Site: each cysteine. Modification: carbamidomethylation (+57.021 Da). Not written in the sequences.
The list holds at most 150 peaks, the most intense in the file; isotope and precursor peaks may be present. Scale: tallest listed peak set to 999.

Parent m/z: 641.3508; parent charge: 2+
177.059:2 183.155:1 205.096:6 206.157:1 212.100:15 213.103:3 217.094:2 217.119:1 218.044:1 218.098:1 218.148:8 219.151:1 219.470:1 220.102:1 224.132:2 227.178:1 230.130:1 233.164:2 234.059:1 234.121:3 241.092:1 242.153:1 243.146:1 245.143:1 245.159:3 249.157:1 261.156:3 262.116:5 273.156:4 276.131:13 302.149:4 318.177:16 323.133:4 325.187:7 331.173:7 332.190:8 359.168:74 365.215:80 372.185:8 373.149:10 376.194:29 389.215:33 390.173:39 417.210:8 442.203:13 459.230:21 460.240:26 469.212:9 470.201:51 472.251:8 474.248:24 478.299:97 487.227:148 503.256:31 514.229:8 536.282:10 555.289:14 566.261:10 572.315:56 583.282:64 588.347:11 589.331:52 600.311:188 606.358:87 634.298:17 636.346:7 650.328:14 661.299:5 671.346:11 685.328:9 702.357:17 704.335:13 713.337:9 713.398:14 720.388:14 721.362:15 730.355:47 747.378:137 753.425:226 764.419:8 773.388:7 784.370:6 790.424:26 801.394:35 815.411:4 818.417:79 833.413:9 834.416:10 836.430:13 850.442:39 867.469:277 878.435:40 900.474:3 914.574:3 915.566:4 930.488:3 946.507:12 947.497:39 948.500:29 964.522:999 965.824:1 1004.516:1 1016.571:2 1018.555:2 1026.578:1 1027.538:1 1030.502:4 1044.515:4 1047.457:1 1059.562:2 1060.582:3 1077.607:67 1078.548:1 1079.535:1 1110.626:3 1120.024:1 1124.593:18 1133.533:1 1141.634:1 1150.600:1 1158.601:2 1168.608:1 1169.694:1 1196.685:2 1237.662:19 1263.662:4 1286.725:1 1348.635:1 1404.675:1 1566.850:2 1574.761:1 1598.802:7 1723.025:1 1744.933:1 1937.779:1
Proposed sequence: GFLPNFQLFAK
Certainty: 99%
Alternatives: n/a
PTMs: none
Elemental formula: C64H92N14O14
Calculated mass: 1280.6917 Da
Precursor mass error: -3.7 ppm
Explained intensity: 75%
Backbone bonds with an ion: 8 of 10
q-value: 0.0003
Protein match: Epididymal secretory glutathione peroxidase (Gpx5, P21765)
Protein positions: 127-137
Order not fixed by the main ion series: G1-F2, A10-K11
Fragment assignments:
* 205.096 = b2
* 212.100 = internal PN
* 213.103 = internal PN iso1
* 218.148 = y2
* 219.151 = y2 iso1
* 233.164 = internal FL-28
* 234.121 = internal NF-28
* 261.156 = internal FL
* 262.116 = internal NF
* 276.131 = internal FQ
* 318.177 = b3
* 325.187 = internal LPN
* 359.168 = internal PNF
* 365.215 = y3
* 389.215 = internal FQL
* 390.173 = internal NFQ
* 472.251 = internal FLPN
* 474.248 = y8-17(2+)
* 478.299 = y4
* 487.227 = internal PNFQ
* 503.256 = internal NFQL
* 536.282 = internal FQLF
* 589.331 = y5-17
* 600.311 = internal PNFQL
* 606.358 = y5
* 747.378 = internal PNFQLF
* 753.425 = y6
* 850.442 = y7-17
* 867.469 = y7
* 947.497 = y8-17
* 948.500 = y8-17 iso1
* 964.522 = y8
* 1060.582 = y9-17
* 1077.607 = y9

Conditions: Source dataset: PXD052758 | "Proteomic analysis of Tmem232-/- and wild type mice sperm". Sample from Mus musculus. Sample conditions: material: sperm from caudal epididymis; time: 8 weeks old; multiplexed genotypes: Tmem232 knockout and wild type. The digestion used trypsin. The experiment used timsTOF Pro as its mass spectrometer. Charge deconvolution was applied to those fragments whose charge was readable.